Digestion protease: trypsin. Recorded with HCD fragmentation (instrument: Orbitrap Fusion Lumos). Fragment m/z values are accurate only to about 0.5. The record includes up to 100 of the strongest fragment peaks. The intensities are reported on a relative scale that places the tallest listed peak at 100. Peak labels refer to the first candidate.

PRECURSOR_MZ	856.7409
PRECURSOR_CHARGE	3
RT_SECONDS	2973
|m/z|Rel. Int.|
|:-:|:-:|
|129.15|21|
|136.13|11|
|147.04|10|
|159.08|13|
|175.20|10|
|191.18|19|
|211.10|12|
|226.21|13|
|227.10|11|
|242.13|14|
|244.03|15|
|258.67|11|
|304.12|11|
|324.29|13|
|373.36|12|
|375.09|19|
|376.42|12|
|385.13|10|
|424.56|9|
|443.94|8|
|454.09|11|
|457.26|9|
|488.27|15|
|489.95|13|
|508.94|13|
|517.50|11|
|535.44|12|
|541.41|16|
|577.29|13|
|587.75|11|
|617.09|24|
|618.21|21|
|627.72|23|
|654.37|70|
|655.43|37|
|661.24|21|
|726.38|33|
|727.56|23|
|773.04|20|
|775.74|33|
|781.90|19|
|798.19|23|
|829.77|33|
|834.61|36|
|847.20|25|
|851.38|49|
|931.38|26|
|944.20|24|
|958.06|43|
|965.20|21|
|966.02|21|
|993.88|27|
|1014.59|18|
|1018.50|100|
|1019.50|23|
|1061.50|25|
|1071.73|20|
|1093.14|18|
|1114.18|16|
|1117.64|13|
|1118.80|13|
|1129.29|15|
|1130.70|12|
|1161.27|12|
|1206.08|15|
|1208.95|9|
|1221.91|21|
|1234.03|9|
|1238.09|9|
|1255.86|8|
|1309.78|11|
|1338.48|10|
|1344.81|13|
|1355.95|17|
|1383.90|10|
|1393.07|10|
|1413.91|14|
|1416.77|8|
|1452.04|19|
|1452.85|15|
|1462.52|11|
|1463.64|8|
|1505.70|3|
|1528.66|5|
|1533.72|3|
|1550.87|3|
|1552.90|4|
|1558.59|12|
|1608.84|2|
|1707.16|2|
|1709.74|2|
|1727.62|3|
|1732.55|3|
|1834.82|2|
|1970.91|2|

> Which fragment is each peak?
mz,ion
175.20,y1
304.12,y2
375.09,y3
488.27,y4
931.38,y8
1018.50,y9
1117.64,y10
617.09,y11++
1462.52,y13
958.06,y17++
993.88,y18++
654.37,b6
376.42,b7++
726.38,b13++
1550.87,b14
775.74,b14++
1533.72,b14-NH3
242.13,a2
655.43,b6 isotope
1019.50,y9 isotope
1463.64,y13 isotope

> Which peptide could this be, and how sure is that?
- LRALEAPPEEDDDVSANEELAER: very strong, 99%